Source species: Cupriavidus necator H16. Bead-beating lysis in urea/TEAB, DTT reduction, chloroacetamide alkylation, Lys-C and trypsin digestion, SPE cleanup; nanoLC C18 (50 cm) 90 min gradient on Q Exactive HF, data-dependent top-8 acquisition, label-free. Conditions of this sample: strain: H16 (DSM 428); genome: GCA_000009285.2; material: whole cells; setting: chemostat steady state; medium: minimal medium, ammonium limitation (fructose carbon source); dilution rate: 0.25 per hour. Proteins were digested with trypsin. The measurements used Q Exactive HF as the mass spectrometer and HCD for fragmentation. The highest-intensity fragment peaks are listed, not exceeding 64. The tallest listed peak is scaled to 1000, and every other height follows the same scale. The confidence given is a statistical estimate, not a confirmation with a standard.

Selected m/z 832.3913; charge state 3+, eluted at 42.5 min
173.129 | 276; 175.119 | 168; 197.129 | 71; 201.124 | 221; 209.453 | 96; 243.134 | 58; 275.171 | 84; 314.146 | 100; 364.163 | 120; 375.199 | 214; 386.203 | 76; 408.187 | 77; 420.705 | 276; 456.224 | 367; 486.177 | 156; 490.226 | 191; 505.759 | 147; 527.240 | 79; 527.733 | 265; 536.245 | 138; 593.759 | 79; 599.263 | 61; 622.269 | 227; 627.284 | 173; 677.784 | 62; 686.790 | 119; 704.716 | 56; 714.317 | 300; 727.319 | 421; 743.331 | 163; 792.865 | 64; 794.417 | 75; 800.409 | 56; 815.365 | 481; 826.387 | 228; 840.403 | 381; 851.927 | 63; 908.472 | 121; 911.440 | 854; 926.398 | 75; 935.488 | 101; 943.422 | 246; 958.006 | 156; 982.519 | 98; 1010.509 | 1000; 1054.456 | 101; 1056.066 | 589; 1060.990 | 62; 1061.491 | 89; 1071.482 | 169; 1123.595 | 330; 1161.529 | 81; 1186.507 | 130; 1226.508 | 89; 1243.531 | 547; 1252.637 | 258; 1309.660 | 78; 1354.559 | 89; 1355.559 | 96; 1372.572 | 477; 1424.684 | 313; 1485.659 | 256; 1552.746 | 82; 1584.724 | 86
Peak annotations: y1 (175.119), y3 (375.199), y4 (490.226), y5 (627.284), y5++ (314.146), y6 (714.317), y7 (815.365), y7++ (408.187), y8 (943.422), y9 (1071.482), y9++ (536.245), y10 (1186.507), y10++ (593.759), y11 (1243.531), y11++ (622.269), y12 (1372.572), y12++ (686.790), y13 (1485.659), y13++ (743.331), y14 (1584.724), y14++ (792.865), b4 (486.177), b5 (599.263), b6 (727.319), b6++ (364.163), b7 (840.403), b7++ (420.705), b8 (911.440), b8++ (456.224), b9 (1010.509), b9++ (505.759), b10 (1123.595), b11 (1252.637), b12 (1309.660), b13 (1424.684), b14 (1552.746), b19++ (1060.990), y8-NH3 (926.398), y9-NH3 (1054.456), y9-H2O++ (527.240), y9-NH3++ (527.733), y11-NH3 (1226.508), y12-H2O (1354.559), y12-H2O++ (677.784), a9 (982.519), prec-H2O+++ (826.387), internal-IE (243.134), b19++ isotope (1061.491), y12-H2O isotope (1355.559)
Putative peptide: C[Pyro-carbamidomethyl]RADLQLAVIEGDQQTSHDAER
Certainty: 0.70
Competing matches: none of these (0.30)
Observed mass: 2494.152 Da